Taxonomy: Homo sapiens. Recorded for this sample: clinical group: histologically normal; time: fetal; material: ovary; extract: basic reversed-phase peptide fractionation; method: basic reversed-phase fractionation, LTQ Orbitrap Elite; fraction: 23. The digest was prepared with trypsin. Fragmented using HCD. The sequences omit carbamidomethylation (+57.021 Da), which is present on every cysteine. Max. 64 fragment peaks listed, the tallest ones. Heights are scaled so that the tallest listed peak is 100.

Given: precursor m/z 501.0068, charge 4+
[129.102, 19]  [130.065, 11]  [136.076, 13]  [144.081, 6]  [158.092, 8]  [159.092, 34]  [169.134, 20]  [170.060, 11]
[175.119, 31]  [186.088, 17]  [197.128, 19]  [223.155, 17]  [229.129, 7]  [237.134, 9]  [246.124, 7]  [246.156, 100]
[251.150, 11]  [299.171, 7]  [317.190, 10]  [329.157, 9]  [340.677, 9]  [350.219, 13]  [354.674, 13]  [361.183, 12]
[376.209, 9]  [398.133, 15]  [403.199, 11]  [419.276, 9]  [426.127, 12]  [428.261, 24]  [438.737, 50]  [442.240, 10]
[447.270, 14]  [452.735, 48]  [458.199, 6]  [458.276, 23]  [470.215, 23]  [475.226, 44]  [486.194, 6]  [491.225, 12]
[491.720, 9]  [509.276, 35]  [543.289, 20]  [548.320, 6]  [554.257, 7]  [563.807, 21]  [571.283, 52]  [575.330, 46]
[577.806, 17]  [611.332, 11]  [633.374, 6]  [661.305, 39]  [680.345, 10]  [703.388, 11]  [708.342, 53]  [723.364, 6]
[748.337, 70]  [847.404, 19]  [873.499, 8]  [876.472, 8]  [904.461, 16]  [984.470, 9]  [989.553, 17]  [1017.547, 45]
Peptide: [+43.0058]-ERLEHPVLHVSWNDAR (0.99)
Elemental formula: C87H133N29O26; Monoisotopic mass: 1999.9977 Da; Error: +0.2 ppm; Explained intensity: 68%; Measured neutral mass: 1999.998 Da; Residues the ladder does not order: E1-R2
Fragment ions: 158.092 (y1-NH3), 159.092 (Imm-W), 169.134 (int. PV-CO), 175.119 (y1), 197.128 (int. PV), 223.155 (int. LH-CO), 229.129 (y2-NH3), 237.134 (int. HV), 246.156 (y2), 251.150 (int. LH), 329.157 (b2), 350.219 (int. VLH), 354.674 (b5(2+)), 361.183 (y3), 403.199 (b6(2+)), 442.240 (b3), 447.270 (int. HPVL), 452.735 (b7(2+)), 458.199 (y4-NH3), 475.226 (y4), 509.276 (b8(2+)), 543.289 (a4), 554.257 (b4-NH3), 571.283 (b4), 577.806 (b9(2+)), 633.374 (int. PVLHVS), 661.305 (y5), 680.345 (a5), 708.342 (b5), 748.337 (y6), 847.404 (y7), 876.472 (a7), 904.461 (b7), 984.470 (y8), 989.553 (a8), 1017.547 (b8)